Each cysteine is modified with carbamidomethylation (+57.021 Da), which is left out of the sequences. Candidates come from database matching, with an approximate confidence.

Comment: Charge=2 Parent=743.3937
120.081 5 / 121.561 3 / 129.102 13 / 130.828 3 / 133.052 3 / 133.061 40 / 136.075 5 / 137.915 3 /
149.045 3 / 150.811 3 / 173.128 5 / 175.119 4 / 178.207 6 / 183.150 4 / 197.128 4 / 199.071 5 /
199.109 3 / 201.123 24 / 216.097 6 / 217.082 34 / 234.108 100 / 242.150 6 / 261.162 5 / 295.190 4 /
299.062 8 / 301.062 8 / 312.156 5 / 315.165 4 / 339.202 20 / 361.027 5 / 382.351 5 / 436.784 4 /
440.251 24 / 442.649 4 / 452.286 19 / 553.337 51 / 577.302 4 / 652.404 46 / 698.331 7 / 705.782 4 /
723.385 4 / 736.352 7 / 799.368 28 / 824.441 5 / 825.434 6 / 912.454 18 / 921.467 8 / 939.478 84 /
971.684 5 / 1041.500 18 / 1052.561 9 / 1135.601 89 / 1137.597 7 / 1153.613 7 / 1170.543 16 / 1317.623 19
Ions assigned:
y1 +N	133.061
y2 +T	234.108
b2 +TP	199.109
b4 +IQ	440.251
b5 +I	553.337
b6 +V	652.404
b9 +GDD	939.478
b10 +L	1052.561
b11 +T	1153.613
y2-H2O	216.097
y2-NH3	217.082
y3-H2O	315.165
b9-H2O	921.467
b11-H2O	1135.601
int TV-CO	173.128
int TV	201.123
int IQ	242.150
int PIQ	339.202
int PIQI	452.286
Proposed peptides:
1. TPIQIVGDDLTVTN | 0.99
Calculated monoisotopic mass: 1484.7722 Da
Precursor mass error: +0.4 ppm
Matched intensity: 69%
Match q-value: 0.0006
Measured neutral mass: 1484.773 Da
Peptide ends: one end was not made by the enzyme
Order not shown by the fragments: T1-P2, I3-Q4, G7-D9

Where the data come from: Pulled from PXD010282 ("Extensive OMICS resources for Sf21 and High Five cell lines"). Species listed for the study: Spodoptera frugiperda and Trichoplusia ni. Conditions of this sample: strain: High Five; material: cells; extract: tryptic peptides, high pH reversed-phase prefractionated; method: MaxQuant Andromeda peak list, HCD FTMS. Protease used: trypsin. The software merged each recognised isotope cluster into one peak at charge 1.